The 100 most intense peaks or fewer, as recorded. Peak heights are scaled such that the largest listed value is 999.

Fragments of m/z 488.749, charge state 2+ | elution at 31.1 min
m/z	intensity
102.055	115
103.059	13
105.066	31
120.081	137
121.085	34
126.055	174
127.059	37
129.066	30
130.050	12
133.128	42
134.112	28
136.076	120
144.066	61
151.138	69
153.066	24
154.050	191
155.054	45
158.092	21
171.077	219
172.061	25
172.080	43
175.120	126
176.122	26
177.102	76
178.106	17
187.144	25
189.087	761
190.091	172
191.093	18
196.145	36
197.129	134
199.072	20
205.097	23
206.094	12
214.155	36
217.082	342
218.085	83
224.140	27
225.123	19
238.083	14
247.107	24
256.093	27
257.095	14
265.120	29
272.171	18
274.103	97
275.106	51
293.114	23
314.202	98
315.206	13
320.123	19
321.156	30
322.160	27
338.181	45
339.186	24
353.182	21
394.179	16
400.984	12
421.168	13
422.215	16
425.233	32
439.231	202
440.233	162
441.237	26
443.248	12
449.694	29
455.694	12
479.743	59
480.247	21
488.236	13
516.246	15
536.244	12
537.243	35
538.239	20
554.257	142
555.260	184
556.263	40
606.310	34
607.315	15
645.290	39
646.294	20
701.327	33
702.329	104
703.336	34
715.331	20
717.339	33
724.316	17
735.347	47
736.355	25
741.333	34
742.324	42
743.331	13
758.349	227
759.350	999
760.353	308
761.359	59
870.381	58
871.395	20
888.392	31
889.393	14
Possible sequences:
1. QIEYEYK[+4.0251] 90%
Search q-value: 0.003 | Taxon: Homo sapiens | Residues the ladder does not order: Q1-I2
Annotation: 102.055 [immonium E] | 103.059 [immonium E 13C] | 133.128 [y1-H2O] | 134.112 [y1-NH3] | 136.076 [immonium Y] | 151.138 [y1] | 214.155 [a2] | 224.140 [b2-H2O] | 225.123 [b2-NH3] | 314.202 [y2] | 315.206 [y2 13C] | 353.182 [b3-H2O] | 425.233 [y3-H2O] | 443.248 [y3] | 479.743 [p-H2O 2+] | 480.247 [p-H2O 2+ 13C] | 516.246 [b4-H2O] | 606.310 [y4] | 607.315 [y4 13C] | 645.290 [b5-H2O] | 646.294 [b5-H2O 13C] | 717.339 [y5-H2O] | 735.347 [y5] | 736.355 [y5 13C]

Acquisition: Sample from Homo sapiens. Conditions of this sample: strain: HAP1; material: cells; dose: 5 µM; time: 4 hours; extract: diGly (ubiquitin remnant) peptide enrichment. Proteolysis was carried out with trypsin. Fragment spectra were generated by HCD and measured on Q Exactive Plus.